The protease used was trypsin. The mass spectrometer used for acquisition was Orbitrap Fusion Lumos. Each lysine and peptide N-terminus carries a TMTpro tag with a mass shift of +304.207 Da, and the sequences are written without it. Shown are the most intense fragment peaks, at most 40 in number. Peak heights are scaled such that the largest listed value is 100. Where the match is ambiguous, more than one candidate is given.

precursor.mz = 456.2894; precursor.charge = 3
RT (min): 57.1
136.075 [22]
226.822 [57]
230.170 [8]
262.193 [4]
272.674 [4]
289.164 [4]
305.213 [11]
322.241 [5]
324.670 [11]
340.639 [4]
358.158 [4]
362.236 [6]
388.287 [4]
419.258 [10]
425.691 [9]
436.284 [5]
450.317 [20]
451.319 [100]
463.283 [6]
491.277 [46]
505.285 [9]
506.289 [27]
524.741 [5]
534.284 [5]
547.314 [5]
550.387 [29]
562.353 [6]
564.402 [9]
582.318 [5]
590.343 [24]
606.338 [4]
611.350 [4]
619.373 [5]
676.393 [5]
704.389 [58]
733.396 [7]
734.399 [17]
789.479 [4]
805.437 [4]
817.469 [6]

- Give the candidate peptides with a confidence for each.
  GEVNLVK
Assignment confidence: secure

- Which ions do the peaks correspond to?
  [(305.213, "cleaved tag"), (362.236, "b1"), (451.319, "y1"), (463.283, "a2"), (491.277, "b2"), (550.387, "y2"), (562.353, "a3"), (590.343, "b3"), (676.393, "a4"), (704.389, "b4"), (789.479, "a5"), (817.469, "b5")]

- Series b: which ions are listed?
  b1, b2, b3, b4 and b5.